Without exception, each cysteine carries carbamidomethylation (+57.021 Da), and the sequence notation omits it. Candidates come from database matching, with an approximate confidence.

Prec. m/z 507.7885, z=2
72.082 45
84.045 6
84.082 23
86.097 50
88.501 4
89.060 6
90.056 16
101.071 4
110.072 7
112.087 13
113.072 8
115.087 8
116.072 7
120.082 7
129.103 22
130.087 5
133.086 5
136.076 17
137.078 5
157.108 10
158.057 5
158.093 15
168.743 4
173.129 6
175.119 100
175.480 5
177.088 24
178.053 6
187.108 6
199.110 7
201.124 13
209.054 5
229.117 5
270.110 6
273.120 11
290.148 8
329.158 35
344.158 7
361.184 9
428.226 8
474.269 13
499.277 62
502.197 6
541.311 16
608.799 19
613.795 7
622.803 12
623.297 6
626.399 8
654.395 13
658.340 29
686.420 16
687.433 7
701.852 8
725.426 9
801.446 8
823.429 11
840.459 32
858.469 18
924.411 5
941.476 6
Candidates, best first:
  RGDVIIADR (99%)
Precursor error: +0.6 ppm; Intensity explained: 60%; Backbone bonds with an ion: 8 of 8; Precursor neutral mass: 1013.562 Da; Residues the ladder does not order: none
Labelled peaks: 72.08 is imm. V; 86.10 is imm. L/I; 112.09 is imm. R-NH3; 157.11 is y1-H2O+; 158.09 is y1-NH3+; 175.12 is y1+; 273.12 is y2-NH3+; 290.15 is y2+; 329.16 is b3+; 344.16 is y3-NH3+; 361.18 is y3+; 428.23 is b4+; 474.27 is y4+; 499.28 is parent-NH3++; 541.31 is b5+; 626.40 is a6+; 654.40 is b6+; 686.42 is y6+; 725.43 is b7+; 801.45 is y7+; 823.43 is b8-NH3+; 840.46 is b8+; 858.47 is y8+

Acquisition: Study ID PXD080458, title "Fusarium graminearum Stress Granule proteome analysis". Sample organism: Fusarium graminearum. Sample conditions: extract: stress granule-enriched fraction. Proteolytic enzyme: trypsin. Instrument: Q Exactive.